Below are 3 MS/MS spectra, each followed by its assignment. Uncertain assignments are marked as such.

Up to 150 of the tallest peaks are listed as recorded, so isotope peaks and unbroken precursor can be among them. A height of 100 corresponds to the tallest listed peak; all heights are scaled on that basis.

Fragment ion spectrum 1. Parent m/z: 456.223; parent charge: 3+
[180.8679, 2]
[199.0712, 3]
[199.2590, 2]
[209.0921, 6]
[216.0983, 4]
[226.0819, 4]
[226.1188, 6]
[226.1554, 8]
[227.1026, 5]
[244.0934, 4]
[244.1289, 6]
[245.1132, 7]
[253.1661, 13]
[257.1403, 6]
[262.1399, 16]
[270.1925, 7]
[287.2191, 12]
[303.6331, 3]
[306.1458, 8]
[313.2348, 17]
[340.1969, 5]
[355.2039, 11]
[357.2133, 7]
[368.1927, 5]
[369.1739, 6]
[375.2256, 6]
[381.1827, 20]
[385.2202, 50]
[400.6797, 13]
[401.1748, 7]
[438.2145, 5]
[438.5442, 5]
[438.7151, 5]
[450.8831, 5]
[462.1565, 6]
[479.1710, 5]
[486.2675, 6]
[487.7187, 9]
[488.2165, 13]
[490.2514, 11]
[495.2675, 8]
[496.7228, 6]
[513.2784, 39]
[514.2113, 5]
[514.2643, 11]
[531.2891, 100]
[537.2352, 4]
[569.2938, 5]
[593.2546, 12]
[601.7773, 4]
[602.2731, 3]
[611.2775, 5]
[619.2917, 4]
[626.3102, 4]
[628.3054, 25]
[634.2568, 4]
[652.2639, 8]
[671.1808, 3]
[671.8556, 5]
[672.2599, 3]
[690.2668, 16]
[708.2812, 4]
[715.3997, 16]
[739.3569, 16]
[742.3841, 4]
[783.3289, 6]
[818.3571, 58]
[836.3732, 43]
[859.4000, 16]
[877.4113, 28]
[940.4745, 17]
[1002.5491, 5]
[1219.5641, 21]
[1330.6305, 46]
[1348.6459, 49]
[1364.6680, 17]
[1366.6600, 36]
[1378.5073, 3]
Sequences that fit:
- LRDENPKDLDK plus an aluminium ion in place of three protons (+23.958 Da), site not determined [fairly confident]
Explained peaks:
- 244.1289: y2-H2O
- 245.1132: y2-NH3
- 253.1661: b2-NH3
- 262.1399: y2
- 270.1925: b2
- 340.1969: int NPK
- 357.2133: y3-H2O
- 368.1927: b3-NH3
- 375.2256: y3
- 385.2202: b3
- 487.7187: b8-H2O(2+)
- 490.2514: y4
- 496.7228: b8(2+)
- 569.2938: int PKDLD
- 601.7773: b10-H2O(2+)
- 634.2568: b5-H2O
- 652.2639: b5
- 715.3997: y6
- 859.4000: b7-H2O
- 877.4113: b7
- 1366.6600: parent

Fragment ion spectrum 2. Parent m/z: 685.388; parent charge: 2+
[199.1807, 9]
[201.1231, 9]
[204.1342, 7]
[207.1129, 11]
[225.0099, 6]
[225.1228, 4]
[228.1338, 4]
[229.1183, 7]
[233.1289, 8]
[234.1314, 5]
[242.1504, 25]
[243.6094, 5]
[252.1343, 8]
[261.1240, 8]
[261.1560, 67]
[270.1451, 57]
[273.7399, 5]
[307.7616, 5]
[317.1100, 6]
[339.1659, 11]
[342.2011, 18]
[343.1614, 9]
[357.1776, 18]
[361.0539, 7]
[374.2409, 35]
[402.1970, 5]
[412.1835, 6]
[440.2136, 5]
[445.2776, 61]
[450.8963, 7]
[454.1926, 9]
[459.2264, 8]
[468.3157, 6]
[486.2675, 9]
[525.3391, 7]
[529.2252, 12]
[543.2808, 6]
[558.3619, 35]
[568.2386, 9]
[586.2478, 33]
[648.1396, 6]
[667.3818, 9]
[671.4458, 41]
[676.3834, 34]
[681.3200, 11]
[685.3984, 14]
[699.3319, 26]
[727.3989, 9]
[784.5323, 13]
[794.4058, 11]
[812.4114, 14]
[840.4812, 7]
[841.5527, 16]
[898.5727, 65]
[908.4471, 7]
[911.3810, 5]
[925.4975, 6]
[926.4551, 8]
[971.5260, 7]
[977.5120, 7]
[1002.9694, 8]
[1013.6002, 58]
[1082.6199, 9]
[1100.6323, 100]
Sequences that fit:
- (fo)-QLSDGGLLIAIGGK [fairly confident]
Modifications: formylation on the N-terminus
Order taken from the database: Q1-L2, G13-K14
Explained peaks:
- 201.1231: int LS
- 204.1342: y2
- 228.1338: int GGL
- 242.1504: a2
- 252.1343: b2-H2O
- 261.1560: y3
- 270.1451: b2
- 317.1100: int SDGG
- 339.1659: b3-H2O
- 343.1614: int DGGL
- 357.1776: b3
- 374.2409: y4
- 445.2776: y5
- 454.1926: b4-H2O
- 529.2252: b5
- 558.3619: y6
- 568.2386: b6-H2O
- 586.2478: b6
- 671.4458: y7
- 676.3834: parent-H2O(2+)
- 681.3200: b7-H2O
- 699.3319: b7
- 784.5323: y8
- 794.4058: b8-H2O
- 812.4114: b8
- 841.5527: y9
- 898.5727: y10
- 925.4975: b9
- 1013.6002: y11
- 1082.6199: y12-H2O
- 1100.6323: y12

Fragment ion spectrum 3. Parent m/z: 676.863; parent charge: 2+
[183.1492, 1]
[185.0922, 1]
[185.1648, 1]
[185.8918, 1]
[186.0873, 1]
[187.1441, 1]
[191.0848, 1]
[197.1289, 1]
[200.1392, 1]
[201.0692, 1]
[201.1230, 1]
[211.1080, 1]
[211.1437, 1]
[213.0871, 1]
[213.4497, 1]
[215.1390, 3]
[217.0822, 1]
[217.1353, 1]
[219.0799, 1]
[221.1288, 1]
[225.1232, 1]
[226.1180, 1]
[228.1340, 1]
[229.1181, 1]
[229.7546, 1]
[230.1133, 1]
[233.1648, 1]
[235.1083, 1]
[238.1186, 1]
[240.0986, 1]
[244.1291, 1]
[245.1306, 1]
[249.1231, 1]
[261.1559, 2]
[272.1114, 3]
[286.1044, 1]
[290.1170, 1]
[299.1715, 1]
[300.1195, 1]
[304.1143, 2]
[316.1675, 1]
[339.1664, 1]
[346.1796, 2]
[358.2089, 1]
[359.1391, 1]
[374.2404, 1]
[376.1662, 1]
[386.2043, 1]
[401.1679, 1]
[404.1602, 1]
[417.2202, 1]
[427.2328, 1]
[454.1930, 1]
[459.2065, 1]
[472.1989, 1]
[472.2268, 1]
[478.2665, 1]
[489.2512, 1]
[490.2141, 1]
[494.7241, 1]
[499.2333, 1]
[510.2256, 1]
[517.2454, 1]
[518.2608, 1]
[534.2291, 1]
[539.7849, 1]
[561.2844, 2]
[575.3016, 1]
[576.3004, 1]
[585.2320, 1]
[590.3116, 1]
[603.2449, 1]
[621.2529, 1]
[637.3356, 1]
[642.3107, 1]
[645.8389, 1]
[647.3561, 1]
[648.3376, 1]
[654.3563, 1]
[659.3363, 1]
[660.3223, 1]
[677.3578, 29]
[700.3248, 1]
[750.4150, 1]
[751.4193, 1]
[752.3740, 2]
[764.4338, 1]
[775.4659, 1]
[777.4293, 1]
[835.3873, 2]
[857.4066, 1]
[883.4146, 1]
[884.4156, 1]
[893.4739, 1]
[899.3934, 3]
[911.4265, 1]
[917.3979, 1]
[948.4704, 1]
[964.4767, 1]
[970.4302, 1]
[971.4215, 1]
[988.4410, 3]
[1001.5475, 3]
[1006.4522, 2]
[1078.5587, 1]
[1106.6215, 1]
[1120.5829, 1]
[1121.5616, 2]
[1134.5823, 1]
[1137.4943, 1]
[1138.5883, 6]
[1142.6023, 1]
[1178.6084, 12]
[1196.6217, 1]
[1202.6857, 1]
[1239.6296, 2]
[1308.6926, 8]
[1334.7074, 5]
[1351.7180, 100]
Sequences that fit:
- LTPLELLNFDR and a sodium ion in place of a proton (+21.982 Da), position not fixed by the fragments [doubtful]
Explained peaks:
- 187.1441: a2
- 197.1289: b2-H2O
- 215.1390: b2
- 534.2291: y4-NH3
- 561.2844: y9-NH3(2+)
- 576.3004: b5
- 777.4293: y6
- 911.4265: y7-NH3
- 1120.5829: y9-H2O
- 1121.5616: y9-NH3
- 1138.5883: y9
- 1178.6084: b10
- 1239.6296: y10

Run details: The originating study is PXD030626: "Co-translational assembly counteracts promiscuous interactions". This one is from Saccharomyces cerevisiae. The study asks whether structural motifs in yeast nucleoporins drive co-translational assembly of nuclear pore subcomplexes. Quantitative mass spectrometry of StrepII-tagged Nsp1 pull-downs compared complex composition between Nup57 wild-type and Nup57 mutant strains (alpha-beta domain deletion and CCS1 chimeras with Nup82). Strep-Tactin affinity pull-down eluates reduced (TCEP), alkylated (IAA), S-trap tryptic digestion, OASIS desalting; nano-LC C18 (50 cm) 90 min gradient, data-dependent HCD on Orbitrap Fusion Lumos. Experimental condition: material: affinity pull-down eluate. Digestion protease: trypsin. The mass spectrometer was Orbitrap Fusion Lumos. Fragment m/z values are singly charged equivalents where a charge could be assigned, and as recorded otherwise.